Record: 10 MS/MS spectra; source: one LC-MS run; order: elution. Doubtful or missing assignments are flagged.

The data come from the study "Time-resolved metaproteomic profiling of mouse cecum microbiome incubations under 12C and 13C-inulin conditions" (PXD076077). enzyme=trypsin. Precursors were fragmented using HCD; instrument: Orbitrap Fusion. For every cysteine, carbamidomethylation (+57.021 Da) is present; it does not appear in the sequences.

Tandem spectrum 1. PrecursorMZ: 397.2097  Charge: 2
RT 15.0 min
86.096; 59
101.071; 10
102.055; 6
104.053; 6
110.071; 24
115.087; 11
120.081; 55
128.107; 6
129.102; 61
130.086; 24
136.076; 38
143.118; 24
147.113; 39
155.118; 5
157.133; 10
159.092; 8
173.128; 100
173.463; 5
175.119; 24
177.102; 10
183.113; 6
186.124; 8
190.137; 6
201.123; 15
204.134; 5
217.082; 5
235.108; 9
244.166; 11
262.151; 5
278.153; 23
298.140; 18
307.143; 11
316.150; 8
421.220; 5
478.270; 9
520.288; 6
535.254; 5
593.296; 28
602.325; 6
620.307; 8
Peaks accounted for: y1 +K at 147.113, y2 +M at 278.153, y4 +SL at 478.270, y5 +D at 593.296, b2 +TV at 201.123, b3 +D at 316.150, y1-H2O at 129.102, y1-NH3 at 130.086, b2-H2O at 183.113, b3-H2O at 298.140, a2 at 173.128, L/I immonium at 86.096, M immonium at 104.053
Sequences that fit:
* TVDSLMK 45%
* none of these 55%
Precursor neutral mass: 792.405 Da

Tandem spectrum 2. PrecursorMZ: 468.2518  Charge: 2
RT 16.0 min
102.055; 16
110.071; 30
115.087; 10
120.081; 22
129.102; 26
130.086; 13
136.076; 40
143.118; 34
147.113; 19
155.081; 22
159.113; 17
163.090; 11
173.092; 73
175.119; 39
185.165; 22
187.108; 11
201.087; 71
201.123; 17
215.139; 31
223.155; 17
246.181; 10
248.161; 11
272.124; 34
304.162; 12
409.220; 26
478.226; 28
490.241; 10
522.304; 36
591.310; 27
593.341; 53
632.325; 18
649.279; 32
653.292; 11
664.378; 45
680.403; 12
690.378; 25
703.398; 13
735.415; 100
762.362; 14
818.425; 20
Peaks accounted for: y1 +R at 175.119, y3 +FS at 409.220, y4 +L at 522.304, y5 +A at 593.341, y6 +A at 664.378, b3 +[Acetyl]-AAS at 272.124, F immonium at 120.081
Sequences that fit:
* [Acetyl]-AASAALFSR 60%
* [Acetyl]-ASAAALFSR 15%
* none of these 25%
Two adjacent residues could be the other way round.
Precursor neutral mass: 934.489 Da

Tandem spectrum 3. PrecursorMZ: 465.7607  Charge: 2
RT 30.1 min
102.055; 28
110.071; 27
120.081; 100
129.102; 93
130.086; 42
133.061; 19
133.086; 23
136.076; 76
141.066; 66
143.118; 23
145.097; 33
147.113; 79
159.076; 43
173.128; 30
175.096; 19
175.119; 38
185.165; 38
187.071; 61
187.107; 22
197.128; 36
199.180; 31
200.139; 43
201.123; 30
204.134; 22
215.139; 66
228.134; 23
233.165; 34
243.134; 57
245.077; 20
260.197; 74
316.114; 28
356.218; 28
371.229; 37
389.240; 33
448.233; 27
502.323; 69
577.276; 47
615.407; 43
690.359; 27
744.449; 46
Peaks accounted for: y1 +K at 147.113, y2 +I at 260.197, y3 +E at 389.240, y4 +I at 502.323, y5 +I at 615.407, y6 +E at 744.449, b2 +AD at 187.071, b3 +E at 316.114, y1-H2O at 129.102, y1-NH3 at 130.086, y3-H2O at 371.229, a2 at 159.076, EII internal at 356.218, E immonium at 102.055
Sequences that fit:
* ADEIIEIK 98%
Precursor neutral mass: 929.507 Da

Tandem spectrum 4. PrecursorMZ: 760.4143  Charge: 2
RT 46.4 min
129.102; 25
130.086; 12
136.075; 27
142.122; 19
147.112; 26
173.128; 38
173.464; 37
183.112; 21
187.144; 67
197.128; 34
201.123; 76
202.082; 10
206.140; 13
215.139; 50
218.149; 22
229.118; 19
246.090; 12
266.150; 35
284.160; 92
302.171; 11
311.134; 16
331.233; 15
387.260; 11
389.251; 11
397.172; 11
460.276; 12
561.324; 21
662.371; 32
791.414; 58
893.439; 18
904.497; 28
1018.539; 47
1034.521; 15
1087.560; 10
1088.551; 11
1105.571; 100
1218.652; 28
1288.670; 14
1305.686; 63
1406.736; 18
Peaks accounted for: none made
Sequences that fit: unassigned
Precursor neutral mass: 1518.814 Da

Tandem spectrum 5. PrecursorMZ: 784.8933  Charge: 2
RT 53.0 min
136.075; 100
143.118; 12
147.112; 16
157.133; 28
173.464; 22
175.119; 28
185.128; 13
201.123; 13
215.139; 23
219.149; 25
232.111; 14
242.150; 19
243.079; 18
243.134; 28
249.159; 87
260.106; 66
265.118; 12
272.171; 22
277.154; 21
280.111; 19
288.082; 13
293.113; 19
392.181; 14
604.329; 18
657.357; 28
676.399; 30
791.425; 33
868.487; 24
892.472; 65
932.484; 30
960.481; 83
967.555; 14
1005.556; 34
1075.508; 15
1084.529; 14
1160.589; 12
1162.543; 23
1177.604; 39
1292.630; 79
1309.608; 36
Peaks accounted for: none made
Sequences that fit: no reliable match
Precursor neutral mass: 1567.772 Da

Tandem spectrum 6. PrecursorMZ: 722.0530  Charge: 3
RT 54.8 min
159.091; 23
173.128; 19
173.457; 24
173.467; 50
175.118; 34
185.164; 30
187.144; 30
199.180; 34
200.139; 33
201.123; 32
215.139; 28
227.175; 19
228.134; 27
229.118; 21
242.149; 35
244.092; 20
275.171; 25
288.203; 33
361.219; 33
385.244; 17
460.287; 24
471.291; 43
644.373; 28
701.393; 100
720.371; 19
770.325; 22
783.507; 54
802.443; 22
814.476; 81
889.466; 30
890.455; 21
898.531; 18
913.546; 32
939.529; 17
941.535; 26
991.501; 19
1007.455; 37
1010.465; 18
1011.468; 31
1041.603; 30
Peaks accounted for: none made
Sequences that fit: unassigned
Precursor neutral mass: 2163.137 Da

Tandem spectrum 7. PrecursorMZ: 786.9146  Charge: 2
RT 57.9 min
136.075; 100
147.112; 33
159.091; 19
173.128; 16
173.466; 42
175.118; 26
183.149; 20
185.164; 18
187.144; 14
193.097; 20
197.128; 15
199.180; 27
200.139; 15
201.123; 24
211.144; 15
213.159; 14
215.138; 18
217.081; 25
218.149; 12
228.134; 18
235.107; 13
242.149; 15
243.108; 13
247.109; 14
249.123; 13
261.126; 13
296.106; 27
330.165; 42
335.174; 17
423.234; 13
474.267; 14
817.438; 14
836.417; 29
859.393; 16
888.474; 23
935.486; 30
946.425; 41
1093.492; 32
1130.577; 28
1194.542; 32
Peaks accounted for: y1 +K at 147.112, y2 +A at 218.149, y5 +ANA at 474.267, y8 +TEI at 817.438, y9 +A at 888.474, y11 +NQ at 1130.577, b2 +TD at 217.081, b3 +L at 330.165, y2-H2O at 200.139, y2-NH3 at 201.123
Sequences that fit:
* TDLINQATEIANAAK 90%
* TDLINQATEAANIAK 10%
More than one peptide fits the precursor and some of the fragments.
Precursor neutral mass: 1571.815 Da

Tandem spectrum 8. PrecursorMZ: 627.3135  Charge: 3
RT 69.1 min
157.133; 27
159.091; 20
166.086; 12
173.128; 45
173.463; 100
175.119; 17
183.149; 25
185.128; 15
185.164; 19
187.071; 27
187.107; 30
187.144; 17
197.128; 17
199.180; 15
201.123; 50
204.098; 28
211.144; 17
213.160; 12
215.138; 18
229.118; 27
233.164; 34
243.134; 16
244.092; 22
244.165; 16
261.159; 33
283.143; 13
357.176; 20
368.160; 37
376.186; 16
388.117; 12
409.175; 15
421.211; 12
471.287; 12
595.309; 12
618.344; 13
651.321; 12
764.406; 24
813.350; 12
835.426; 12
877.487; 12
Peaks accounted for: none made
Sequences that fit: unidentified
Precursor neutral mass: 1878.919 Da

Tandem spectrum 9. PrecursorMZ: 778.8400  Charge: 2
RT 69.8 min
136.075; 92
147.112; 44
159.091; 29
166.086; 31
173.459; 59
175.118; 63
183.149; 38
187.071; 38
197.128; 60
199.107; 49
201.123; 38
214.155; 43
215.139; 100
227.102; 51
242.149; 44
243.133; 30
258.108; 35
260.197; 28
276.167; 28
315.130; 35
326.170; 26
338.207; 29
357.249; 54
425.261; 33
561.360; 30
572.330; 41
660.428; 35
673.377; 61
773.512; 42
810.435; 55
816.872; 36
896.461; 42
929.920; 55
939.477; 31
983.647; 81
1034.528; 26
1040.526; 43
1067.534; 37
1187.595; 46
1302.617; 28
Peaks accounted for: none made
Sequences that fit: no confident match
Precursor neutral mass: 1555.665 Da

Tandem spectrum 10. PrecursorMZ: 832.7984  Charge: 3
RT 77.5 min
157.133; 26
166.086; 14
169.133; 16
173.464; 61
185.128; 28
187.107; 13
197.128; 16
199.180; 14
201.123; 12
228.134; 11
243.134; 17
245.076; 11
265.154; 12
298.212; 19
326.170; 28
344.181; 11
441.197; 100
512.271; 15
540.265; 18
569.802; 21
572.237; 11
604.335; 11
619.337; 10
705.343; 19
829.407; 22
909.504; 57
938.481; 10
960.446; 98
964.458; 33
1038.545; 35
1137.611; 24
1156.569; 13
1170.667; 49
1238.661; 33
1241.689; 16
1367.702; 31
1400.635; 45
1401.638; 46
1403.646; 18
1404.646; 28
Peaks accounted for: none made
Sequences that fit: unidentified
Precursor neutral mass: 2495.373 Da